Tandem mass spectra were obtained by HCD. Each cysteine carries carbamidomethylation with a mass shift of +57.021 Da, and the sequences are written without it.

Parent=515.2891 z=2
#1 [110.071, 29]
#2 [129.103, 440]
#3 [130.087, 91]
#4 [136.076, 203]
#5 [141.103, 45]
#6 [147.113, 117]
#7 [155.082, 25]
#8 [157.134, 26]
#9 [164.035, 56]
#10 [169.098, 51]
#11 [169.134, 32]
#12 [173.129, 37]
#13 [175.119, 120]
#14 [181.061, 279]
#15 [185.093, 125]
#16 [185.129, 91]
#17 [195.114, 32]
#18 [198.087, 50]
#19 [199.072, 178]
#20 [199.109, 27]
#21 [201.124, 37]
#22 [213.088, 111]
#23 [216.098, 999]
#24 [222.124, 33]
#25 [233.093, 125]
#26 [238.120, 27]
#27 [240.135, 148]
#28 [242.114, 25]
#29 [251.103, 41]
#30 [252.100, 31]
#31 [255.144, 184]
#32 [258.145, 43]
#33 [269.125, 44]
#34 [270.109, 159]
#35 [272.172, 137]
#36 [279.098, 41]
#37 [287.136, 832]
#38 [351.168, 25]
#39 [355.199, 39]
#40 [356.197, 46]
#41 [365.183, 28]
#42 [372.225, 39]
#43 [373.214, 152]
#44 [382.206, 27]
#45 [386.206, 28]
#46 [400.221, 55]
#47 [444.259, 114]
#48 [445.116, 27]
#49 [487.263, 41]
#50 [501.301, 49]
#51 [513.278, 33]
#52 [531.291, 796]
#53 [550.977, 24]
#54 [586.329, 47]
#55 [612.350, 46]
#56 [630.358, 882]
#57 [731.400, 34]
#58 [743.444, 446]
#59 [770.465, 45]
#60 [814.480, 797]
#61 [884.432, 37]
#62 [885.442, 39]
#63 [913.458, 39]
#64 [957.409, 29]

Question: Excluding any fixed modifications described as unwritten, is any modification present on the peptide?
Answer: No reportable modification.

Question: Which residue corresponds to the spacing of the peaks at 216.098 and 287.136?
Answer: Gap: 71.038 | Match: alanine (A) | Residue mass: 71.037

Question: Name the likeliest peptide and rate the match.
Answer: {"SQALVSATPR": "99%"}

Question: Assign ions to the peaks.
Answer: 216.10 b2; 630.36 y6; 287.14 b3; 814.48 y8; 531.29 y5; 743.44 y7; 255.14 y2-NH3; 199.07 b2-NH3; 270.11 b3-NH3; 240.14 VSA-H2O internal; 272.17 y2; 175.12 y1; 444.26 y4; 185.13 AL internal; 400.22 b4; 198.09 b2-H2O; 356.20 y3-NH3; 612.35 y6-H2O; 269.13 b3-H2O; 258.15 VSA internal; 372.23 y7++; 513.28 y5-H2O; 199.11 TP internal; 382.21 b4-H2O; 157.13 AL-CO internal

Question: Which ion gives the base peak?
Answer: The signal at m/z 216.098 is annotated b2: the first 2 residues (SQ), charge 1+.

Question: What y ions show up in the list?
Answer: y1, y2, y4, y5, y6, y7 and y8.